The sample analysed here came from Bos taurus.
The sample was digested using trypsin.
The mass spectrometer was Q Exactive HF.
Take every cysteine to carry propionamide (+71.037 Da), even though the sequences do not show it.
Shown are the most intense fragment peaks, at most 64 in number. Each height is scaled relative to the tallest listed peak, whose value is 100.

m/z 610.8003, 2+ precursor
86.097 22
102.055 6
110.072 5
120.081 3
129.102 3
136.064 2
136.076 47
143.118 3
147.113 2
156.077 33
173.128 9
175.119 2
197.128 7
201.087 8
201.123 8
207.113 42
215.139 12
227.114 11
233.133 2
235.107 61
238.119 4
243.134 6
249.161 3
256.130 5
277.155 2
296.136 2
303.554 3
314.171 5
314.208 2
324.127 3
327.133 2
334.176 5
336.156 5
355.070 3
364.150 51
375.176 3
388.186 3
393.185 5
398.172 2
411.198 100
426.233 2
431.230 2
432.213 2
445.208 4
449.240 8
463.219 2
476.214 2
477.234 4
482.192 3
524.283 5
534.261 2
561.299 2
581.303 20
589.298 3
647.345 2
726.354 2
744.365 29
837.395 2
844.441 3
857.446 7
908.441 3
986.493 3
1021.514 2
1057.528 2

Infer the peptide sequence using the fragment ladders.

A precursor at m/z 610.8003 with charge 2+ means a neutral mass of 1219.586 Da.

y ions: C-terminus first, starting mass water plus a proton (19.018):
y1 156.077: +137.059 = H
y2 227.114: +71.037 = A
y4 411.198: +184.084 = possibly P + S
y5 524.283: +113.085 = L/I
y6 581.303: +57.020 = G
y7 744.365: +163.062 = Y
y8 857.446: +113.081 = L/I
y9 986.493: +129.047 = E
y10 1057.528: +71.035 = A
Beyond the last y ion, up to the whole peptide (MH+): 163.07 = Y

Take a proton (1.007) as the start and read the b series from the N-terminus:
b2 235.107: +234.100 = possibly A + Y, or F + S, or H + P
b3 364.150: +129.043 = E
b4 477.234: +113.084 = L/I

Putting the steps together: YAELYGL<gap 184.084>AH. This is not a full sequence. Leu and Ile weigh the same, so both are written L.

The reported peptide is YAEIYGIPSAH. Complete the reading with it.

184.084 Da is PS, whose residues add up to 184.085.
Whole peptide: calculated 1219.587 Da, measured 1219.586.

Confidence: almost certain
Fragment matches:
imm L/I 86.097
imm E 102.055
imm H 110.072
imm Y 136.076
y1 156.077
int(AE) 201.087
a2 207.113
int(EI-CO) 215.139
y2 227.114
b2 235.107
int(PSA-H2O) 238.119
int(EI) 243.134
int(IY-CO) 249.161
int(PSA) 256.130
int(IY) 277.155
y3-H2O 296.136
int(AEI) 314.171
int(IYG) 334.176
a3 336.156
b3 364.150
y4-H2O 393.185
y4 411.198
int(YGIP) 431.230
a4 449.240
int(EIYG) 463.219
b4 477.234
y5 524.283
y6 581.303
y7-H2O 726.354
y7 744.365
y8 857.446
y9 986.493
y10 1057.528